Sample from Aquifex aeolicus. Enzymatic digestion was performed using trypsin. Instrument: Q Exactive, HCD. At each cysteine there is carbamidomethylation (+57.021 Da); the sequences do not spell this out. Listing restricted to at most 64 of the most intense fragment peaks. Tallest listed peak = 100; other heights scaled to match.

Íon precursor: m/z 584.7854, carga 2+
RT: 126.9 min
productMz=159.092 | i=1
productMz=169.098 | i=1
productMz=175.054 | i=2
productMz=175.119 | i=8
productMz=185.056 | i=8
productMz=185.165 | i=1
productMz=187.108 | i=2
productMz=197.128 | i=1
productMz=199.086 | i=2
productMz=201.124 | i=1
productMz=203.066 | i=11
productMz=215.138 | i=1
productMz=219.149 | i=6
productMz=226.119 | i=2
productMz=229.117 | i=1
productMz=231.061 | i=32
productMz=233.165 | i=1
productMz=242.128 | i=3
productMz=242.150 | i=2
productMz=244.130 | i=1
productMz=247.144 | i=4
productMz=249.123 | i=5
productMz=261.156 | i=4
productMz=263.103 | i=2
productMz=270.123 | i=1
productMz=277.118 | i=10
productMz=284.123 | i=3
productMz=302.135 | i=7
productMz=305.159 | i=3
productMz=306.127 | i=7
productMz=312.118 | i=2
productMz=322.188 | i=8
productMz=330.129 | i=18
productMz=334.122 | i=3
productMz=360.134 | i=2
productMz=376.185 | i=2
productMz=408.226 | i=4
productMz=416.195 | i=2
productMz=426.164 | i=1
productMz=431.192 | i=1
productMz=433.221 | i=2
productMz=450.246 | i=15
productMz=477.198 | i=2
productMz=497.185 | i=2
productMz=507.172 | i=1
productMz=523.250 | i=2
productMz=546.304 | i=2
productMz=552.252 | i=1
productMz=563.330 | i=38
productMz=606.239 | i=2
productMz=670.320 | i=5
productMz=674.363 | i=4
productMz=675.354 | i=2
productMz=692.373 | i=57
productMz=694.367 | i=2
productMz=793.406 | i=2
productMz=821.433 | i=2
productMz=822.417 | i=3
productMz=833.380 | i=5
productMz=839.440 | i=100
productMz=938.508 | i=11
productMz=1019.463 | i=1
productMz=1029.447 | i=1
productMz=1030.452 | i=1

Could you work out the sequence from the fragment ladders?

The neutral mass is 1167.556 Da for the 2+ precursor at m/z 584.7854.

For the y series, read from the C-terminus and start from water plus a proton (19.018):
y1 175.119: +156.101 = R
y2 322.188: +147.069 = F
y3 450.246: +128.058 = Q
y4 563.330: +113.084 = L/I
y5 692.373: +129.043 = E
y6 839.440: +147.067 = F
y7 938.508: +99.068 = V
From the final y ion to the full peptide (MH+): 230.06 = possibly D + D

Reading from the N-terminal end, the b series starts at a proton (1.007):
b2 231.061: +230.054 = possibly D + D
b3 330.129: +99.068 = V
b4 477.198: +147.069 = F
b5 606.239: +129.041 = E

Reading, N- to C-terminus: [gap 230.054]VFELQFR (unresolved stretches are given as masses). Mass does not tell L from I, so L stands for either.

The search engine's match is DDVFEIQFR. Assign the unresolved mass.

230.054: DD, 230.054 by calculation
Total: 1167.556 Da calculated, 1167.556 Da from the precursor.

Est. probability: 0.99
Fragment annotation: 175.12 y_1, 322.19 y_2, 450.25 y_3, 563.33 y_4, 692.37 y_5, 839.44 y_6, 938.51 y_7, 231.06 b_2, 330.13 b_3, 477.20 b_4, 606.24 b_5, 305.16 y_2-17, 433.22 y_3-17, 546.30 y_4-17, 674.36 y_5-18, 821.43 y_6-18, 822.42 y_6-17, 312.12 b_3-18, 203.07 a_2, 302.14 a_3, 219.15 internal-VF-28, 242.15 internal-IQ, 247.14 internal-VF, 249.12 internal-FE-28, 277.12 internal-FE, 376.19 internal-VFE
Probably mixed in: M[Oxidation]WYFDFNK (2+), giving 261.16 y_2, 334.12 b_2, 408.23 y_3, 497.19 b_3, 523.25 y_4, 670.32 y_5, 833.38 y_6, 1019.46 y_7